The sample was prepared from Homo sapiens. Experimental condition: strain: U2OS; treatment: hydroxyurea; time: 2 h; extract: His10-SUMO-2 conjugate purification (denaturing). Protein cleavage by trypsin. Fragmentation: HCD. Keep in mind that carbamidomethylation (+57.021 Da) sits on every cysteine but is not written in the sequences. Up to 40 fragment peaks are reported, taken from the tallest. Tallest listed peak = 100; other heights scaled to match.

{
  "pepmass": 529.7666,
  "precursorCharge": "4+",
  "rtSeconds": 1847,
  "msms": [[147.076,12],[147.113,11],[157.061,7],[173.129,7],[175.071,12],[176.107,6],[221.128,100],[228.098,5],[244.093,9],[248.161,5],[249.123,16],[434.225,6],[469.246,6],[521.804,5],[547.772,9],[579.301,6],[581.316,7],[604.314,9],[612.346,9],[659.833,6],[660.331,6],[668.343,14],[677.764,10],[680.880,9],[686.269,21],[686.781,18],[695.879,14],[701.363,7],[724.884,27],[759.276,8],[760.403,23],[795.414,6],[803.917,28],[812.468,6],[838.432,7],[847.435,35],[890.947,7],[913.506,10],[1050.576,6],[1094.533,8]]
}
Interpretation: TFSSSSALQIHERTHTGEK
ID confidence: near certain, 99%
Alternatives: n/a
Formula: C89H142N28O32
Calculated monoisotopic mass: 2115.0345 Da
Precursor error: +1.3 ppm
Intensity explained: 65%
Cleavages seen: 11 of 18
From protein: Sal-like protein 1 (SALL1, Q9NSC2)
Measured neutral mass: 2115.037 Da
Identified fragments:
147.076 internal SS-CO
147.113 y1
157.061 internal SS-H2O
175.071 internal SS
221.128 a2
249.123 b2
434.225 y4
547.772 y9++
604.314 y10++
659.833 y11-NH3++
660.331 y11-NH3++ isotope
668.343 y11++
724.884 y12++
760.403 y13++
803.917 y14++
838.432 y15-H2O++
847.435 y15++
890.947 y16++
1094.533 y9